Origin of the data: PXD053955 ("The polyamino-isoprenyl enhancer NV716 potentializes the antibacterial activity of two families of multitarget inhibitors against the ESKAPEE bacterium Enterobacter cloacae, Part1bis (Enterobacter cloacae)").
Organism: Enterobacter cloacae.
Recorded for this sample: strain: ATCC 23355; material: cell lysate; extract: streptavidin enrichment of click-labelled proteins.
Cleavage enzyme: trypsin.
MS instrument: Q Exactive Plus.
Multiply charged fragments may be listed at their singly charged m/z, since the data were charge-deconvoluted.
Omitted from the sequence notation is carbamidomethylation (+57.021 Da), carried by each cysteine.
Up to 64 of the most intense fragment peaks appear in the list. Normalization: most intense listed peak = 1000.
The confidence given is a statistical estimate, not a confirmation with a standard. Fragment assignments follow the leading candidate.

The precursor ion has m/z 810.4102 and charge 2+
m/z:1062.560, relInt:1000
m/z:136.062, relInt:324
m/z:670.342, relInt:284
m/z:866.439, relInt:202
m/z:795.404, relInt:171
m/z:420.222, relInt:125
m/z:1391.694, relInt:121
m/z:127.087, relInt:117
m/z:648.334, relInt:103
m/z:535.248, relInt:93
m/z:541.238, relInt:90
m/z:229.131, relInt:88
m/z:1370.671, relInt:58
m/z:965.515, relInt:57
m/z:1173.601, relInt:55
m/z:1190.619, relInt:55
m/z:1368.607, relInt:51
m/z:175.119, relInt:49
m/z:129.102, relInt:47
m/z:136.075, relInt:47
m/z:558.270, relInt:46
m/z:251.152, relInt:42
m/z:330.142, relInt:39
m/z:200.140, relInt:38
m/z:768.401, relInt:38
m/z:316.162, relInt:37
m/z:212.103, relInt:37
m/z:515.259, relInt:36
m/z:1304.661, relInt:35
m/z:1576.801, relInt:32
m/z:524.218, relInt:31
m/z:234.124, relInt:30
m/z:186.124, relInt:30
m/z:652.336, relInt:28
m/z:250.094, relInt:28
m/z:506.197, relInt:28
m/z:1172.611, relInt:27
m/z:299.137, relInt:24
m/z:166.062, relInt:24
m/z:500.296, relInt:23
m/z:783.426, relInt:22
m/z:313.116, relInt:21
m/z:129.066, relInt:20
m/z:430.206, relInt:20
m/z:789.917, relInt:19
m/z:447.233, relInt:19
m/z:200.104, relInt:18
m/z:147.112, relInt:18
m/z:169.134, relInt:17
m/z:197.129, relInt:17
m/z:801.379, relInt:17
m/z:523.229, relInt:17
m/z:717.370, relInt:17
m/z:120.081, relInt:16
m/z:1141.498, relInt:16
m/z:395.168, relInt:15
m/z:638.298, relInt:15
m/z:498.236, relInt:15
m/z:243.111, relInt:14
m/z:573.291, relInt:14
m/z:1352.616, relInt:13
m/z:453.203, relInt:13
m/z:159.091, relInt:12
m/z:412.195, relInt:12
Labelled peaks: imm(F) (120.081), internal-PV-CO (169.134), y1 (175.119), internal-PV (197.129), b2-NH3 (212.103), b2 (229.131), internal-NQ (243.111), b3-NH3 (299.137), b3 (316.162), internal-SNQ (330.142), b4-H2O (412.195), y4 (420.222), b4 (430.206), y5 (535.248), b5-NH3 (541.238), b5 (558.270), b6-NH3 (638.298), y6 (648.334), y7 (795.404), y8 (866.439), y9 (965.515), y10 (1062.560), y11-H2O (1172.611), y11-NH3 (1173.601), y11 (1190.619), y12 (1304.661), b13-H2O (1370.671), y13 (1391.694)
Interpretation: GK[+43.0058]SNQPVAFIDSTGR (likely) / [+43.0058]-GKSNQPVAFIDSTGR (long shot)
The site of the modification is ambiguous.
Precursor neutral mass: 1618.806 Da